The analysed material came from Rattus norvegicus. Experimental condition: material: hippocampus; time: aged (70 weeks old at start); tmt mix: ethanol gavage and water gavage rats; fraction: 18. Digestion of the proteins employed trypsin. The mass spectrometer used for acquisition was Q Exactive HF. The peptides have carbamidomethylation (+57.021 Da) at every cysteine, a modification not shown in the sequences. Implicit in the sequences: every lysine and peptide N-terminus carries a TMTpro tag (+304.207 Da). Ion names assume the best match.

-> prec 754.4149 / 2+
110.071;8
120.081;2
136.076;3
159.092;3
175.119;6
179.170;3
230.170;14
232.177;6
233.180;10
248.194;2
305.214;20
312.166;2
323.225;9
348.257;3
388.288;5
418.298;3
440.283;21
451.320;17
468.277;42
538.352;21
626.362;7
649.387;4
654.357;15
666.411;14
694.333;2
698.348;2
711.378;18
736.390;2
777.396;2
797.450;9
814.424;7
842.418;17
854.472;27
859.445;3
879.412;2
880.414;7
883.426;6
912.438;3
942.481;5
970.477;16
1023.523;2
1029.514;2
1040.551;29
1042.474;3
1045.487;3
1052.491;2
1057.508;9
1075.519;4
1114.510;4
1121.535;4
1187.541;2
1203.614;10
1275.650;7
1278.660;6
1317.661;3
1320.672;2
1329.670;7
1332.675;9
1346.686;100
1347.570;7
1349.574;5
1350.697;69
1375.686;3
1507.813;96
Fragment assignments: y1 451.320; y2 538.352; y3 666.411; y4 797.450; y5 854.472; y6 1040.551; b1 468.277; b2 654.357; b3 711.378; b4 842.418; b5 970.477; b6 1057.508; y3-NH3 649.387; y6-NH3 1023.523; a1 440.283; a2 626.362; a4 814.424; a5 942.481; a6 1029.514; prec 1507.813; imm Y 136.076; imm W 159.092; cleaved tag 305.214
Candidates, best first: {"YWGMQSK": "99%"}
Chemical formula: C57[13C]14H108N12[15N]4O17S; Calculated mass: 1506.8150 Da; Precursor error: +0.2 ppm; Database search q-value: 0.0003; From protein: Phosphatidylinositol transfer protein, membrane-associated 2 (Pitpnm2, A0A8I6AUE0); Residues: 200-206; Measured neutral mass: 1506.815 Da; Residues whose order the peaks leave open: none